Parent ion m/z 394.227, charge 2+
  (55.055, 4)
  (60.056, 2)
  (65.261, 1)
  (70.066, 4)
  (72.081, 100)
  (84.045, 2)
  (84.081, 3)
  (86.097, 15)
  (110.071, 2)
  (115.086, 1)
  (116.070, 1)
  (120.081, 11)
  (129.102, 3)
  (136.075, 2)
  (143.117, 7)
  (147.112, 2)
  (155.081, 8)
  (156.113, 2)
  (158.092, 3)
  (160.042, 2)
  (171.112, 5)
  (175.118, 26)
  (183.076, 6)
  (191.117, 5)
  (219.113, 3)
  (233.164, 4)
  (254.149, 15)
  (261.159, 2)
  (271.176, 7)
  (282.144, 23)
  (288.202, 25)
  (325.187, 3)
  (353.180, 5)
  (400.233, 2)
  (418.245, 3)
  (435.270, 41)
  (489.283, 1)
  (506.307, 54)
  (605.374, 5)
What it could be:
1. [-17.0265]-QAVAFLR, high
Formula: C37H58N10O9; Intensity explained: 92%; Protein's organism: Aedes aegypti; Order not shown by the fragments: Q1-A2
Annotated peaks:
72.081: V immonium
84.045: a1
86.097: L/I immonium
120.081: F immonium
143.117: int(AV-CO)
155.081: a2
158.092: y1-NH3
171.112: int(AV)
175.118: y1
183.076: b2
191.117: int(AF-CO)
219.113: int(AF)
233.164: int(FL-CO)
254.149: a3
261.159: int(FL)
271.176: y2-NH3
282.144: b3
288.202: y2
325.187: a4
353.180: b4
418.245: y3-NH3
435.270: y3
489.283: y4-NH3
506.307: y4
605.374: y5

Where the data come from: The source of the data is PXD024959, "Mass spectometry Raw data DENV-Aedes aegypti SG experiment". Organisms in this study: Aedes aegypti and Dengue virus. Digestion was done with trypsin.